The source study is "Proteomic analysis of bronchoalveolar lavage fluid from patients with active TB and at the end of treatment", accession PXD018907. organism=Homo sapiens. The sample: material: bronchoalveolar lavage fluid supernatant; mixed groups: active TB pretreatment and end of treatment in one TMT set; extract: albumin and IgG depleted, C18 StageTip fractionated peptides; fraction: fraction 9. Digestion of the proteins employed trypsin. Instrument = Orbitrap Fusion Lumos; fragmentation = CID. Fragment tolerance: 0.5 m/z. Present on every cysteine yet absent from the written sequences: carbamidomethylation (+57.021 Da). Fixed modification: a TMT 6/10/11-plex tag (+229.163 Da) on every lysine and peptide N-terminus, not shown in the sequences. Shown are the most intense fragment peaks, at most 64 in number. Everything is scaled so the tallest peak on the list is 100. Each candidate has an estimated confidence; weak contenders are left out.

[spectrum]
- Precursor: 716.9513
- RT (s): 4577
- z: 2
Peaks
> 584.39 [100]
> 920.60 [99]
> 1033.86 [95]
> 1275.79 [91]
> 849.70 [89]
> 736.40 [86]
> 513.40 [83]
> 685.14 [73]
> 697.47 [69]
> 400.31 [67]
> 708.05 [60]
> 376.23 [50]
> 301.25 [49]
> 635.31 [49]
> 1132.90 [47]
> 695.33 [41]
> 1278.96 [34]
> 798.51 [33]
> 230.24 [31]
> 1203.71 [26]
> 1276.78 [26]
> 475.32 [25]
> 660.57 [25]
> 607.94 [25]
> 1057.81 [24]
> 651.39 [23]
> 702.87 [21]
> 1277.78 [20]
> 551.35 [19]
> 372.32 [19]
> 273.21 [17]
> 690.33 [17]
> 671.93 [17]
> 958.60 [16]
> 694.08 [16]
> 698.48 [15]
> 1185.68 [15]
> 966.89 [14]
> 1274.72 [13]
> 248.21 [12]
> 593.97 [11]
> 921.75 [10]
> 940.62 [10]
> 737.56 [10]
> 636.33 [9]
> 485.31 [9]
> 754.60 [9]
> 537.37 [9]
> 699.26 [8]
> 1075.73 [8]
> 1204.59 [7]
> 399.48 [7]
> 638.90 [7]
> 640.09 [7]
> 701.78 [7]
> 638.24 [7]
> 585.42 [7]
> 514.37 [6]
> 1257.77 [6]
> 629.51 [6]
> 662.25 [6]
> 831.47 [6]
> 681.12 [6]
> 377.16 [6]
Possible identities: {"AVLALTCVK": "almost certain"}
Formula: C59[13C]8H119N13[15N]2O16S | Monoisotopic mass: 1431.8889 Da | Share of listed intensity explained: 64% | Bond coverage: 8 of 8 | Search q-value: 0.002 | Taxon: Homo sapiens | Residues the ladder does not order: none
What each peak is:
376.23	y1
475.32	y2
635.31	y3
736.40	y4
849.70	y5
920.60	y6
1033.86	y7
1132.90	y8
301.25	b1
400.31	b2
513.40	b3
584.39	b4
697.47	b5
798.51	b6
958.60	b7
1057.81	b8
831.47	y5-H2O
940.62	b7-H2O
273.21	a1
372.32	a2
485.31	a3
708.05	parent-H2O²⁺
377.16	y1+i
514.37	b3+i
585.42	b4+i
636.33	y3+i
698.48	b5+i
737.56	y4+i
921.75	y6+i